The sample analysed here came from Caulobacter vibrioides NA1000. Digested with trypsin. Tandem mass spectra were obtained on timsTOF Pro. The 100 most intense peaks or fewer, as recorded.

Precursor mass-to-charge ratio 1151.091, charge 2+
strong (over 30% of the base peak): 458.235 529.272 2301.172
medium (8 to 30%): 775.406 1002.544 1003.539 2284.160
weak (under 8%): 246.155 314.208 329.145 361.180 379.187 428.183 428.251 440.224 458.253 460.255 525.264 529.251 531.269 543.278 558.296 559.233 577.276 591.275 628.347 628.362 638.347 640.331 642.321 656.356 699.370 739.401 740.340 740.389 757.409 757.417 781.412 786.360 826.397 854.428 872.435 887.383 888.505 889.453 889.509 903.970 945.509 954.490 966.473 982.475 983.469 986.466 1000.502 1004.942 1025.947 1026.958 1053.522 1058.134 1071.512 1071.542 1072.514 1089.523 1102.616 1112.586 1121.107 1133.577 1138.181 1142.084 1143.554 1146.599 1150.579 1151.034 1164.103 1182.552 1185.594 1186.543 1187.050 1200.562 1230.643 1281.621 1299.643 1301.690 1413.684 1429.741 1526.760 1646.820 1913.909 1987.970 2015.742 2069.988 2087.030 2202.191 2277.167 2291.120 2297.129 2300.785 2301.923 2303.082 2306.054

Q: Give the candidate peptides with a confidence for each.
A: TLVNDLTDQAEVGGLFVAPDAR 99%

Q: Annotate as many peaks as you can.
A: 246.155 (y2); 361.180 (y3); 458.235 (y4); 529.272 (y5); 628.347 (y6); 775.406 (y7); 888.505 (y8); 945.509 (y9); 1002.544 (y10); 1230.643 (y12); 1301.690 (y13); 1429.741 (y14); 1987.970 (y19); 2087.030 (y20); 314.208 (b3); 428.251 (b4); 543.278 (b5); 656.356 (b6); 757.409 (b7); 872.435 (b8); 1000.502 (b9); 1071.542 (b10); 1200.562 (b11); 1299.643 (b12); 1413.684 (b14); 1526.760 (b15); 440.224 (y4-H2O); 2069.988 (y20-NH3); 525.264 (b5-H2O); 638.347 (b6-H2O); 739.401 (b7-H2O); 740.389 (b7-NH3); 854.428 (b8-H2O); 982.475 (b9-H2O); 1053.522 (b10-H2O); 1182.552 (b11-H2O); 1281.621 (b12-H2O); 628.362 (a6); 1142.084 (prec-H2O(2+)); 2301.172 (prec); 329.145 (int(VND)); 889.509 (y8+i)

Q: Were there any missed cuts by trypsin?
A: There are none.